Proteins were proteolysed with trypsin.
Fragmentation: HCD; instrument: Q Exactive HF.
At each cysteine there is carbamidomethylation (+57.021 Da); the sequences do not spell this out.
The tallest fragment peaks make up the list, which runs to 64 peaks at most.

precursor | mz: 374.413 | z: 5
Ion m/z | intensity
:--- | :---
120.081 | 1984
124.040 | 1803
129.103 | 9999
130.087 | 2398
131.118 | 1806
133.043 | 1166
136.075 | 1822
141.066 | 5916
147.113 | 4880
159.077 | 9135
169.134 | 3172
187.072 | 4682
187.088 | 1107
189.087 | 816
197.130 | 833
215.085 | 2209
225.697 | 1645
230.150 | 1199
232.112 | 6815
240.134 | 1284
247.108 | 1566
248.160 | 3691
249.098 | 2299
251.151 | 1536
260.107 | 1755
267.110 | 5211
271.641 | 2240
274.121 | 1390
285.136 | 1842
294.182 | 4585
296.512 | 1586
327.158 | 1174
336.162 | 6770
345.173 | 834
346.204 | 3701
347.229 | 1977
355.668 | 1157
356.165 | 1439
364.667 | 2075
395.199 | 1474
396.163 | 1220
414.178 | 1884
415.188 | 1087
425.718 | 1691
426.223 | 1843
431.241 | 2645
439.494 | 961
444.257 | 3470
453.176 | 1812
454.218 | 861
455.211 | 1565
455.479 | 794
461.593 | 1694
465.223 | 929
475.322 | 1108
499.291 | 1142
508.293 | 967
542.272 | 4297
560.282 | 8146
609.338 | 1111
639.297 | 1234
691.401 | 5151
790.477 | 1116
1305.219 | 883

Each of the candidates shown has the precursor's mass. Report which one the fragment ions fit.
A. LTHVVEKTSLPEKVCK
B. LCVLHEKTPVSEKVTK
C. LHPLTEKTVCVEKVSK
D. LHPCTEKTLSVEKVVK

Chosen: B (LCVLHEKTPVSEKVTK).

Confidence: 99%
Ion assignments:
y1	147.113
y2	248.160
y3	347.229
y4	475.322
y6	691.401
y6^2	346.204
y7	790.477
y8^2	444.257
y8^3	296.512
y12^3	461.593
y13^3	499.291
b2	274.121
y1-H2O	129.103
y1-NH3	130.087
y2-H2O	230.150
Imm-C(cam)	133.043